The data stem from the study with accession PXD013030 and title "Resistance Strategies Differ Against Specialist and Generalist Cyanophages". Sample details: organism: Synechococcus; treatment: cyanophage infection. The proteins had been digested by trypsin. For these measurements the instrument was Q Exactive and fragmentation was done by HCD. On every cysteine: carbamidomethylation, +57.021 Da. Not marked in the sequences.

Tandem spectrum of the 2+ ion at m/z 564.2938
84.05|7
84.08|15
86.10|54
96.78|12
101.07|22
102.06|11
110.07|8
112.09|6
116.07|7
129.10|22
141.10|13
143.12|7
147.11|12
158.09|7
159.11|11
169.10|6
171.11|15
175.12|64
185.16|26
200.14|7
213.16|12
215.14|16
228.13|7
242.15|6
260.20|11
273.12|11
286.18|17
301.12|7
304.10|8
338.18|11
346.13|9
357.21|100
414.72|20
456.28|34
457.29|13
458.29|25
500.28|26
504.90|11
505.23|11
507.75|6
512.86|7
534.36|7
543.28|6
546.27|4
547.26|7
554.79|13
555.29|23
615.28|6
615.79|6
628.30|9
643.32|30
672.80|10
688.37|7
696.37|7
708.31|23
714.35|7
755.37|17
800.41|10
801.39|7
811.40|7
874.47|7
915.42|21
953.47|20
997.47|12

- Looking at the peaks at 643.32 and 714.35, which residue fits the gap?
  Gap 71.03: alanine (A), residue mass 71.04.

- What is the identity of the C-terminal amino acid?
  Arginine, R.

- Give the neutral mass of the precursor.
  1126.573 Da, i.e. (m/z − 1.00728) × 2.

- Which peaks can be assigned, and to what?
  175.12 (y1); 546.27 (y4); 643.32 (y5); 714.35 (y6); 801.39 (y7); 915.42 (y8); 213.16 (b2); 953.47 (b9); 158.09 (y1-NH3); 185.16 (a2); 555.29 (p-H2O++); 273.12 (NSA internal); 84.05 (E-H2O immonium); 86.10 (L/I immonium); 101.07 (Q immonium); 102.06 (E immonium); 112.09 (R-NH3 immonium)

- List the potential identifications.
  VINSAPENQR (99%)